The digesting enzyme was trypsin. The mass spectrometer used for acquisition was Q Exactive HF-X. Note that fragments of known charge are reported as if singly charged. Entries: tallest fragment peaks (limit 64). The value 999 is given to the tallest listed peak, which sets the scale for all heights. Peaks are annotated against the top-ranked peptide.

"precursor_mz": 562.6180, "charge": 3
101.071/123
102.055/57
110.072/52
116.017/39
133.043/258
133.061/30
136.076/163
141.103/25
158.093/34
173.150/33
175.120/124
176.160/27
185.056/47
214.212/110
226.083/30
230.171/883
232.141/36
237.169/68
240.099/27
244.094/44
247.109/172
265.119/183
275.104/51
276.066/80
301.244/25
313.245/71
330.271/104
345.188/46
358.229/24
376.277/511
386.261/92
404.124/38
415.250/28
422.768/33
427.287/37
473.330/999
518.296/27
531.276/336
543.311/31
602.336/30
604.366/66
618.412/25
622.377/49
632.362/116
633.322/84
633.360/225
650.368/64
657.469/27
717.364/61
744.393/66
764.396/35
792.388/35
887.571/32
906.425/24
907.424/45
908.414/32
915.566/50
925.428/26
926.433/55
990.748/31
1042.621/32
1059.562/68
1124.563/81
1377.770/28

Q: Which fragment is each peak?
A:
y1 +K[+229.1629]	376.277
y2 +P	473.330
y2^2	237.169
y3 +C[+57.0215]	633.360
b3 +EYK[+229.1629]	650.368
b5 +C[+57.0215]D	925.428
y4-17	744.393
b2-18	275.104
b3-18	632.362
b4-18	792.388
b5-18	907.424
a1	102.055
a2	265.119
a3	622.377
int(DQ)	244.094
int(C[+57.0215]D)	276.066
int(C[+57.0215]DQ)	404.124
int(K[+229.1629]C[+57.0215])	518.296
int(K[+229.1629]C[+57.0215]D)	633.322
imm(Q)	101.071
imm(C(cam))	133.043
imm(Y)	136.076
whole tag	230.171

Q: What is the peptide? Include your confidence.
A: EYK[+229.1629]C[+57.0215]DQC[+57.0215]PK[+229.1629]
Confidence: confident, 99%

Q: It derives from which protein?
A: Histone-lysine N-methyltransferase PRDM16 (PRDM16, Q9HAZ2), residues 308 to 316 (not unique: other genes encoding it, 1).

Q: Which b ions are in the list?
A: b3 and b5.